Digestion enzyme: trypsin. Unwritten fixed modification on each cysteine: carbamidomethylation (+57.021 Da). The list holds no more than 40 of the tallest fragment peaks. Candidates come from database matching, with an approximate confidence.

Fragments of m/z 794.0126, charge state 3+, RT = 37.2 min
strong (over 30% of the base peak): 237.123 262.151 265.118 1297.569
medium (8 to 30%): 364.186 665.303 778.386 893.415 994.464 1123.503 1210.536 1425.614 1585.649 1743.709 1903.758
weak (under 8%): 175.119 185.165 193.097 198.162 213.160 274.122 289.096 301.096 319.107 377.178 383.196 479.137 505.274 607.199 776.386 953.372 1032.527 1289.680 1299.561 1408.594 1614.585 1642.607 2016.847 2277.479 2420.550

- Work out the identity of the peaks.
  175.119	y_1
185.165	int VL-CO
213.160	int VL
237.123	a_2
262.151	y_2
265.118	b_2
274.122	int LC
289.096	int CQ
301.096	int CGT-H2O
319.107	int CGT
364.186	b_3
377.178	y_3
479.137	int CGTC
505.274	y_4
665.303	y_5
778.386	y_6
893.415	y_7
994.464	y_8
1123.503	y_9
1210.536	y_10
1297.569	y_11
1408.594	y_12-NH3
1425.614	y_12
1585.649	y_13
1903.758	y_16
2016.847	y_17

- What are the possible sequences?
    TYVLCGTCQSSETDLCKDSR	very strong, 99%

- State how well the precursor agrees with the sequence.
  Calculated m/z 794.0120 implies an error of +0.8 ppm.

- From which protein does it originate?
  Eukaryotic translation initiation factor 2 subunit 2 (C4QPK4), residues 225 to 244.

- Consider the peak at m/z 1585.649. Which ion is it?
  m/z 1585.649: y_13, the last 13 residues (CQSSETDLCKDSR), charge 1+.